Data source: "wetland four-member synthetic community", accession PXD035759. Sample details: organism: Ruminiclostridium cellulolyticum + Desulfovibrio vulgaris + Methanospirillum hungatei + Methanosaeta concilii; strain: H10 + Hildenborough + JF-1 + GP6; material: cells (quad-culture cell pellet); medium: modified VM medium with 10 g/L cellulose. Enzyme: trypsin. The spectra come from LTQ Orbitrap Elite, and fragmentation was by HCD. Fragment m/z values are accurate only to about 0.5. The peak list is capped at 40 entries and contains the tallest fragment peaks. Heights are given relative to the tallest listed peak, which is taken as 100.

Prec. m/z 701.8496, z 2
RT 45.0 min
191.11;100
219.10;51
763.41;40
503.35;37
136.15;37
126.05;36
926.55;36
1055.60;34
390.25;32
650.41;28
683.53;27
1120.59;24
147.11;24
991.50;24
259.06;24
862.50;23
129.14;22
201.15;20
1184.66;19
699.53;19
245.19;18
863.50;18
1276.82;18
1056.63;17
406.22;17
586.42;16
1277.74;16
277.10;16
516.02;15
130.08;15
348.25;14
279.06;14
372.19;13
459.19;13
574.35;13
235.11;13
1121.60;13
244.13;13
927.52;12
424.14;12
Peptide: AFEEYLM[+15.9949]LGSVK
ID confidence: 99%
Elemental formula: C64H99N13O20S; Mass error: -0.3 ppm; Explained intensity: 58%; Bonds covered: 8 of 11; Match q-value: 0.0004; From protein: S-layer domain protein (Ccel_2393, B8I5J0); Protein positions: 162-173; Organism: Ruminiclostridium cellulolyticum; Observed mass: 1401.685 Da; Order not fixed by the main ion series: A1-F2, G9-V11
Fragment assignments:
147.11	y1
390.25	y4
503.35	y5
650.41	y6
763.41	y7
926.55	y8
1055.60	y9
1184.66	y10
219.10	b2
348.25	b3
129.14	y1-H2O
372.19	y4-H2O
201.15	b2-H2O
459.19	b4-H2O
191.11	a2
136.15	imm Y
927.52	y8 isotope
1056.63	y9 isotope